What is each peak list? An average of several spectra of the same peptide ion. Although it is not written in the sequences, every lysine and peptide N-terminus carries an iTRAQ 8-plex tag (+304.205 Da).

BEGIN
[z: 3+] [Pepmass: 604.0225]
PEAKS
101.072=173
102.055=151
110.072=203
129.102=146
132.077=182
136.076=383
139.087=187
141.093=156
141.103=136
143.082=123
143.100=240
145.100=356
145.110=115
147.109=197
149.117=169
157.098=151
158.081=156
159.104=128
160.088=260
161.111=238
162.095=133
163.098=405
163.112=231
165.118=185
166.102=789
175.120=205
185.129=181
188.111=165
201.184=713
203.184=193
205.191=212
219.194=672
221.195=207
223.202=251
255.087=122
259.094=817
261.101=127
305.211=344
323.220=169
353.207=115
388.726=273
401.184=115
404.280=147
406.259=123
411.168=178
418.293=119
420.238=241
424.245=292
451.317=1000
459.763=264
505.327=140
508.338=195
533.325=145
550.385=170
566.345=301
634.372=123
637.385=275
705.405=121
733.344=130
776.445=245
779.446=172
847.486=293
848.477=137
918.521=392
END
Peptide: TLDAAAALAAAN(+0.98)K [almost certain]
Modified residues: deamidation on N12; Intensity explained: 22%; Backbone bonds with an ion: 10 of 12; Protein's organism: Escherichia coli
Peaks accounted for:
305.211: cleaved tag
406.259: b1
451.317: y1
566.345: y2
634.372: b3
637.385: y3
705.405: b4
776.445: b5
779.446: y5
847.486: b6
848.477: b6 13C
918.521: b7

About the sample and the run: Species: Escherichia coli. Fragmentation by HCD.